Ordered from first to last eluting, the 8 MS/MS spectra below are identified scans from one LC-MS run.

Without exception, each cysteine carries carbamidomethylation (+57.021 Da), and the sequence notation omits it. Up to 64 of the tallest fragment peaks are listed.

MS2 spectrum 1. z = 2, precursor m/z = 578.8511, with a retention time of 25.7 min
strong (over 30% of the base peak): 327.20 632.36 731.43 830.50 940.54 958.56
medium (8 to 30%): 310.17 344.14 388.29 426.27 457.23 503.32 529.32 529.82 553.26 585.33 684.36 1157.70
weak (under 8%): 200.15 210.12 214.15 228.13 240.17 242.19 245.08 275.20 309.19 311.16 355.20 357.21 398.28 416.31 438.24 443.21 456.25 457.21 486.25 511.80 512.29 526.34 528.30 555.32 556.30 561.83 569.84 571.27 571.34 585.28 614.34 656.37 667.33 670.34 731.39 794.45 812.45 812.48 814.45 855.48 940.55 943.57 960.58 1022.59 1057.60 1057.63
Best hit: VVQVVEDLKK - very high, 99%
Elemental formula: C52H93N13O16 | Precursor mass error: +1.1 ppm | Protein: Acyl-CoA dehydrogenase (CCNA_00726, A0A0H3C5E8) | Residues: 45-54 | Observed mass: 1155.688 Da | Order taken from the database: none
Assignments: 228.13 (internal VQ); 242.19 (internal LK); 245.08 (internal ED); 275.20 (y2); 309.19 (b3-H2O); 310.17 (b3-NH3); 327.20 (b3); 344.14 (internal VED); 357.21 (y6-H2O++); 388.29 (y3); 426.27 (b4); 443.21 (internal VVED); 456.25 (internal QVVE); 457.23 (internal VEDL); 486.25 (internal EDLK); 503.32 (y4); 529.32 (y9++); 569.84 (prec-H2O++); 614.34 (y5-H2O); 632.36 (y5); 731.43 (y6); 812.48 (y7-H2O); 830.50 (y7); 940.55 (y8-H2O); 958.56 (y8); 1057.63 (y9)

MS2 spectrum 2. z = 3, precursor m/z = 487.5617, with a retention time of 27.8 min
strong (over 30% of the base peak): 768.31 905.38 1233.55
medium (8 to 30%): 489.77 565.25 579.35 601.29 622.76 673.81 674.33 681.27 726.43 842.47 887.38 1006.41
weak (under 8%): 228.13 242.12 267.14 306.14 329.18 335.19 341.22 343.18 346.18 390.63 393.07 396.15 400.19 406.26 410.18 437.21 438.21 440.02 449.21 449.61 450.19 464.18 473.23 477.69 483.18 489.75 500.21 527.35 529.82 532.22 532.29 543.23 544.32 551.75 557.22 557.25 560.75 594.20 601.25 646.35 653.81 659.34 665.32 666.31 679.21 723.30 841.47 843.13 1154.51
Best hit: GGLNLTHSEDFDR - very high, 99%
Elemental formula: C61H93N19O23 | Precursor mass error: -4.0 ppm | Protein: NAD(FAD)-utilizing dehydrogenase (CCNA_00674, A0A0H3C4C5) | Residues: 63-75 | Observed mass: 1459.663 Da | Order taken from the database: N4-L5, E9-D10, F11-R13
Assignments: 228.13 (b3); 341.22 (internal LNL); 437.21 (y3); 551.75 (y9-NH3++); 665.32 (y11-NH3++); 673.81 (y11++); 681.27 (y5); 768.31 (y6); 887.38 (y7-H2O); 905.38 (y7); 1006.41 (y8); 1154.51 (b11-NH3); 1233.55 (y10)

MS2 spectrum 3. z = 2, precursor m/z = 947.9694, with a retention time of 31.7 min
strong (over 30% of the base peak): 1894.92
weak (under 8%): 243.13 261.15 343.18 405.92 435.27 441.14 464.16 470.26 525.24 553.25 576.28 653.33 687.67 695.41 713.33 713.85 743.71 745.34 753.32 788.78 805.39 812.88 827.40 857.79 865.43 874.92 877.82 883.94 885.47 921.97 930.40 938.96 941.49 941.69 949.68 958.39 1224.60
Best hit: ELLNNSCTHMLHLAGGK - high, 90%
Elemental formula: C79H131N25O25S2 | Precursor mass error: +2.8 ppm | Protein: ABC transporter ATP-binding protein (CCNA_01769, A0A0H3C913) | Residues: 203-219 | Observed mass: 1893.924 Da | Order taken from the database: E1-L2, L3-N4, N5-S6, C7-M10, L11-A14
Assignments: 243.13 (b2); 261.15 (y3); 470.26 (b4); 653.33 (b6-H2O); 695.41 (y7); 713.33 (y13++); 874.92 (b16++); 938.96 (prec-H2O++); 1224.60 (y11); 1894.92 (prec)

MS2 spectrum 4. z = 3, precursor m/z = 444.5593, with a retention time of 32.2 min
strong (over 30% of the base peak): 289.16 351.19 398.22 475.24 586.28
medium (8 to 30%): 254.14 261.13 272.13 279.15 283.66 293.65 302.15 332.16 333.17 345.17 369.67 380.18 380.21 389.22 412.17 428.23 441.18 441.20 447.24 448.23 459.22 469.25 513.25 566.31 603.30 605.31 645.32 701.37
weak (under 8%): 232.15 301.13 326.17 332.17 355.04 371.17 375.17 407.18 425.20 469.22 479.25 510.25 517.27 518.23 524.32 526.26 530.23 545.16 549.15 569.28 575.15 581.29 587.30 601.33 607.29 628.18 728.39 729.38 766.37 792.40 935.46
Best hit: FLHAPYQWGGR - very high, 99%
Elemental formula: C64H86N18O14 | Precursor mass error: -0.8 ppm | Protein: NlpC/P60 family protein (CCNA_03031, A0A0H3CC60) | Residues: 171-181 | Observed mass: 1330.656 Da | Order taken from the database: F1-H3, G9-R11
Assignments: 272.13 (y3-NH3); 283.66 (b5++); 289.16 (y3); 301.13 (internal WGG); 302.15 (y5++); 332.16 (internal APY); 375.17 (y6-NH3++); 380.21 (b3-H2O); 398.22 (b3); 459.22 (y8-NH3++); 469.22 (internal HAPY); 469.25 (b4); 475.24 (y4); 513.25 (b8-H2O++); 566.31 (b5); 586.28 (y5-NH3); 603.30 (y5); 729.38 (b6); 766.37 (y6)

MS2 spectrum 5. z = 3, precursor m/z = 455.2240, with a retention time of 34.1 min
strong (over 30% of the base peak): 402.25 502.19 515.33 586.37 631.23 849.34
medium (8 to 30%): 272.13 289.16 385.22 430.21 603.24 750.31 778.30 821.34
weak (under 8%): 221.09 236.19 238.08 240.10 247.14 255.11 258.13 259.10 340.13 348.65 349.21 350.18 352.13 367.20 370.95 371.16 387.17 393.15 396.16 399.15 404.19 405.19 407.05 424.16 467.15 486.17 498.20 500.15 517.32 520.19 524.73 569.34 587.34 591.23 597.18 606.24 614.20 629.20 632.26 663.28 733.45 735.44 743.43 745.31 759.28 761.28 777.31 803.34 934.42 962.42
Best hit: DRDDEFAILNR - very high, 99%
Elemental formula: C57H90N18O21 | Precursor mass error: -1.9 ppm | Protein: DNA-directed RNA polymerase subunit beta (rpoB, B8GZW7) | Residues: 965-975 | Observed mass: 1362.650 Da | Order taken from the database: D1-R2, N10-R11
Assignments: 255.11 (b2-NH3); 272.13 (b2); 289.16 (y2); 385.22 (y3-NH3); 387.17 (b3); 402.25 (y3); 502.19 (b4); 515.33 (y4); 569.34 (y5-NH3); 586.37 (y5); 603.24 (a5); 614.20 (b5-NH3); 631.23 (b5); 733.45 (y6); 750.31 (a6); 761.28 (b6-NH3); 778.30 (b6); 821.34 (a7); 849.34 (b7); 934.42 (a8); 962.42 (b8)

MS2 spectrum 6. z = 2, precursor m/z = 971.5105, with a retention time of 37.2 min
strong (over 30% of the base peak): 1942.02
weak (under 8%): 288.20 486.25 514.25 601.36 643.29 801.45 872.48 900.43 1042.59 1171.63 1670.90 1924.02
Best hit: AAEELEKEGIAAEVVDLR - high, 90%
Elemental formula: C83H140N22O31 | Precursor mass error: +0.5 ppm | Protein: Pyruvate dehydrogenase E1 component subunit beta (CCNA_01800, A0A0H3C950) | Residues: 344-361 | Observed mass: 1941.006 Da | Order taken from the database: A1-E3, E4-L5, G9-I10, A12-E13, V14-D16, L17-R18
Assignments: 288.20 (y2); 486.25 (a5); 514.25 (b5); 601.36 (y5); 643.29 (b6); 801.45 (y7); 872.48 (y8); 900.43 (b8); 1042.59 (y10); 1171.63 (y11); 1670.90 (y15); 1942.02 (prec)

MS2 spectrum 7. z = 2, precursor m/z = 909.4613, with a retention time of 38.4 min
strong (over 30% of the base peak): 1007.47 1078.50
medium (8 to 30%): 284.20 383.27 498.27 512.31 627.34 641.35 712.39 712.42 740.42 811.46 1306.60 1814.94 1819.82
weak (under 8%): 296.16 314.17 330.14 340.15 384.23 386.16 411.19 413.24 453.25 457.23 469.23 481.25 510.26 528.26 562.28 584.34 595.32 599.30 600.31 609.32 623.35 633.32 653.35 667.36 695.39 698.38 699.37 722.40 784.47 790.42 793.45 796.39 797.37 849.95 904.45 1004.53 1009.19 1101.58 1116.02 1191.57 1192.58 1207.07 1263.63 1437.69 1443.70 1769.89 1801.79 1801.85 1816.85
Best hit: ALVVEDLAPNYAGCAVR - very high, 99%
Elemental formula: C79H128N22O25S | Precursor mass error: -3.4 ppm | Protein: Quinone oxidoreductase (CCNA_00809, A0A0H3C6C3) | Residues: 9-25 | Observed mass: 1816.908 Da | Order taken from the database: A1-V3, P9-Y11, G13-R17
Assignments: 284.20 (b3); 383.27 (b4); 457.23 (internal VEDL); 512.31 (b5); 562.28 (y5); 627.34 (b6); 633.32 (y6); 712.42 (a7); 740.42 (b7); 793.45 (b8-H2O); 811.46 (b8); 1007.47 (y9); 1078.50 (y10)

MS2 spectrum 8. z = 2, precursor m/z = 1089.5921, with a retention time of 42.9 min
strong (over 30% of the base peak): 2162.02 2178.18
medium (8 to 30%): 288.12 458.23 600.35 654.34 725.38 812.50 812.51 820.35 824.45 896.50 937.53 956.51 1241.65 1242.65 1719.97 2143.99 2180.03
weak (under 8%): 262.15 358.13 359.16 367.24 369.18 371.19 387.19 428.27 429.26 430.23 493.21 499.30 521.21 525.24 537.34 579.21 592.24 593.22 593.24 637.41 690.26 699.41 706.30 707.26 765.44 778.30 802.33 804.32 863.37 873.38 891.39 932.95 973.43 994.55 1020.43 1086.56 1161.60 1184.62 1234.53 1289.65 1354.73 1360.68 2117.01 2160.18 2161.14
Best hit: SEAVAPVAVLGVEPQGIDAISR - high, 90%
Elemental formula: C95H160N26O32 | Precursor mass error: +0.2 ppm | Protein: ABC-type transport system involved in lipoprotein release, permease component LolE (lolE, A0A0H3C6Z9) | Residues: 122-143 | Observed mass: 2177.170 Da | Order taken from the database: S1-A3, P6-V7, V12-E13, P14-I20, S21-R22
Assignments: 262.15 (y2); 288.12 (b3); 367.24 (internal VAPV); 369.18 (b4-H2O); 387.19 (b4); 428.27 (y4-H2O); 458.23 (b5); 537.34 (internal PVAVLG); 654.34 (b7); 725.38 (b8); 824.45 (b9); 896.50 (y18++); 937.53 (b10); 956.51 (y9); 994.55 (b11); 1184.62 (y11); 1241.65 (y12); 1242.65 (y12 13C); 1354.73 (y13); 2178.18 (prec)

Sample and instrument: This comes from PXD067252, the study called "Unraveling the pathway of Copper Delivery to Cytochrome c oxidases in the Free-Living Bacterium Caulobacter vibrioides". Species sampled: Caulobacter vibrioides NA1000. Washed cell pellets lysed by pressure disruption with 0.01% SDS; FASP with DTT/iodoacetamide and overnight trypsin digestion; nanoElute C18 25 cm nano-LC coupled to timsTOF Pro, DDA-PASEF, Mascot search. The sample: strain: NA1000; material: whole cells. The digest was prepared with trypsin. Recorded on timsTOF Pro.